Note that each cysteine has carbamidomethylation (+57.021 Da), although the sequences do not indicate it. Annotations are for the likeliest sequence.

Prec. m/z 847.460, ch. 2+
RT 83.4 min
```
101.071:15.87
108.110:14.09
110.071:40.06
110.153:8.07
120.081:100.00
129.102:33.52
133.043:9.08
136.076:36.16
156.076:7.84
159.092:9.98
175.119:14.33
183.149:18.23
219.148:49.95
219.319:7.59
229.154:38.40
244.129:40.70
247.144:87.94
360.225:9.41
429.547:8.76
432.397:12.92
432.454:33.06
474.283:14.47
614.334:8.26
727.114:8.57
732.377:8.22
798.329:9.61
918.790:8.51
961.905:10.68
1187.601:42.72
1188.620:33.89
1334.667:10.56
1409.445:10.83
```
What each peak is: 101.071 Q immonium, 120.081 F immonium, 136.076 Y immonium, 159.092 W immonium, 175.119 y1, 219.148 a2, 247.144 b2, 360.225 b3, 474.283 y3, 1187.601 y9, 1334.667 y10
Top hit: FVIFPIQYPDIWR
Reliability: fairly confident
Modifications: none; Explained intensity: 51%; Bond coverage: 5 of 12; Source protein: Ribonucleoside-diphosphate reductase subunit M2 B (Rrm2b, Q6PEE3); Position in protein: 42-54; Protein's organism: Mus musculus

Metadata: The analysed material came from Mus musculus. The study asks which hippocampal proteins change during kainate-induced epileptogenesis in mice, and how two putative antiepileptogenic drugs (PSD95BP and the iNOS inhibitor 1400W) modify these changes. Mice received kainic acid or water (control), then PSD95BP, 1400W or vehicle, with n=4 per group. Hippocampi were collected 7 days after status epilepticus for label-free proteomics. Sample conditions: strain: C57BL/6J; material: hippocampus; time: 7 days after status epilepticus induction. Cleavage enzyme: trypsin. Mass spectrometer: Q Exactive.